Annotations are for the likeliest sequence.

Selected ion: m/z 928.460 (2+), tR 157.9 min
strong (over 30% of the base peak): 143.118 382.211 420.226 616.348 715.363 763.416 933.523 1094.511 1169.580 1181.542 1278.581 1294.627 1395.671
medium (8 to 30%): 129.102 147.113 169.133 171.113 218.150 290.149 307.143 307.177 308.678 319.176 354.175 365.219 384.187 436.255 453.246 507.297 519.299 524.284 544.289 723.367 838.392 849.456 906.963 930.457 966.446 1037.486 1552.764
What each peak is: 129.10 y1-H2O+; 147.11 y1+; 218.15 y2+; 290.15 b3+; 319.18 FK[+43.0058] internal; 365.22 y3+; 420.23 FK[+43.0058]T internal; 436.26 y4+; 507.30 y5+; 544.29 b5-H2O+; 723.37 y7+; 838.39 y8+; 966.45 y9+; 1037.49 y10+; 1094.51 y11+; 1181.54 y12+; 1294.63 y13+; 1395.67 y14+
Proposed peptide: AAFK[+43.0058]TLSGAQDSEAAFAK (65%) / [+43.0058]-AAFKTLSGAQDSEAAFAK (35%)
Positional isomers that this scan does not fully resolve.
Protein: Telomeric repeat-binding factor 2 (TERF2, Q15554); Position in protein: 332-349; Protein's organism: Homo sapiens

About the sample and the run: Organism(s): Homo sapiens. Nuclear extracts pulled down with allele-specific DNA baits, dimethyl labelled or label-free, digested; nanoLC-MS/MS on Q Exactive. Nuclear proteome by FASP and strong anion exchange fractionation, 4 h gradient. Sample conditions: strain: LoVo. Protease: trypsin. Spectra were acquired by HCD fragmentation.